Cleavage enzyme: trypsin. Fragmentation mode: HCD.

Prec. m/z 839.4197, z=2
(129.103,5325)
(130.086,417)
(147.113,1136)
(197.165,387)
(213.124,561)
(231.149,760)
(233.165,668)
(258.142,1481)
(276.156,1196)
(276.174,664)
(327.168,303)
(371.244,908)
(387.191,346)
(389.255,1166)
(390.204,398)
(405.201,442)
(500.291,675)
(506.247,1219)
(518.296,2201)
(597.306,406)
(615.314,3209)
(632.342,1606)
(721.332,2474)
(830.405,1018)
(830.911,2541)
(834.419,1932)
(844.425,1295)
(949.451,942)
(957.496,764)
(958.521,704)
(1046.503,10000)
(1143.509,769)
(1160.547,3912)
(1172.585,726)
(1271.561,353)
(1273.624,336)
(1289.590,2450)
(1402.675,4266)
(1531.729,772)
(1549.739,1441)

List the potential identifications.
KFLENPDLSQTEEK (99%)

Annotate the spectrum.
129.103,y1-H2O
130.086,y1-NH3
147.113,y1
258.142,y2-H2O
276.156,y2
276.174,b2
371.244,b3-H2O
387.191,y3-H2O
389.255,b3
390.204,internal-FLE
405.201,y3
500.291,b4-H2O
506.247,y4
518.296,b4
615.314,b5-NH3
632.342,b5
721.332,y6
830.405,p-H2O^2
830.911,p-NH3^2
834.419,y7
844.425,b7
949.451,y8
957.496,b8
1046.503,y9
1143.509,y10-NH3
1160.547,y10
1172.585,b10
1271.561,y11-H2O
1273.624,b11
1289.590,y11
1402.675,b12
1531.729,b13
1549.739,y13

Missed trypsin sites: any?
1 skipped, after K1.

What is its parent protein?
Ribosome assembly protein METTL17, mitochondrial (METTL17, Q9H7H0), residues 116 to 129.

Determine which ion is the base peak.
That's y9 at m/z 1046.503, in other words the last 9 residues (PDLSQTEEK), charge 1+.

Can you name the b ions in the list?
b2, b3, b4, b5, b7, b8, b10, b11, b12 and b13.